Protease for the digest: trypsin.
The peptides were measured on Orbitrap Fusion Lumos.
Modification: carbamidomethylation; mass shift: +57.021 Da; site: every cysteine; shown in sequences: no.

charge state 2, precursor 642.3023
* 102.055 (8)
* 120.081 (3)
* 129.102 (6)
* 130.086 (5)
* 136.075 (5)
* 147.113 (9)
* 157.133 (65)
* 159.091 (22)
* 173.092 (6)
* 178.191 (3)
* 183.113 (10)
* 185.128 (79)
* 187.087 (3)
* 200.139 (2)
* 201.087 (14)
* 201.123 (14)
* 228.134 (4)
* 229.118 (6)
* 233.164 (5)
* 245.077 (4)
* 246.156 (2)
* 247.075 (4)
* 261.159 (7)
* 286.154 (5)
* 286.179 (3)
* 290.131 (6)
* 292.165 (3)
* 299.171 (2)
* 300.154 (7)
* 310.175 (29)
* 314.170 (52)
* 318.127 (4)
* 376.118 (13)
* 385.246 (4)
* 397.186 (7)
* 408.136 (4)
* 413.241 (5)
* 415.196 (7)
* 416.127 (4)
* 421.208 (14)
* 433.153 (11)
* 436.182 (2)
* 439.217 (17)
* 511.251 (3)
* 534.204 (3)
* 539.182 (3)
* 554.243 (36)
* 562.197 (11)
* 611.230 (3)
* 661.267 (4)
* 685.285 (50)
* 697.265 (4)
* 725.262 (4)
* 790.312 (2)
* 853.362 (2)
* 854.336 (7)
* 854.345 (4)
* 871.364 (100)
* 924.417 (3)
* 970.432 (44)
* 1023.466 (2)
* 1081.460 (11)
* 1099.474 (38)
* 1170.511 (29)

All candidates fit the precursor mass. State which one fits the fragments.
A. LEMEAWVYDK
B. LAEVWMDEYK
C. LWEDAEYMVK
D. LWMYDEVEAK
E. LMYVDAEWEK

Answer: B
Totals of matched b and y ions: 2 for A, 13 for B, 2 for C, 2 for D and 2 for E.

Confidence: almost certain
Annotated peaks: imm. E (102.055), y1-H2O (129.102), y1-NH3 (130.086), imm. Y (136.075), y1 (147.113), a2 (157.133), imm. W (159.091), AE-CO internal (173.092), b2 (185.128), AE internal (201.087), EV-CO internal (201.123), EV internal (229.118), DE internal (245.077), MD internal (247.075), VW internal (286.154), WM-CO internal (290.131), y2-H2O (292.165), AEV internal (300.154), y2 (310.175), b3 (314.170), WM internal (318.127), MDE internal (376.118), a4 (385.246), EVW-H2O internal (397.186), DEY internal (408.136), b4 (413.241), EVW internal (415.196), y3-H2O (421.208), WMD internal (433.153), y6++ (436.182), y3 (439.217), MDEY internal (539.182), y4 (554.243), WMDE internal (562.197), y5 (685.285), y6-NH3 (854.336), y6 (871.364), y7 (970.432), y8-H2O (1081.460), y8 (1099.474), y9 (1170.511)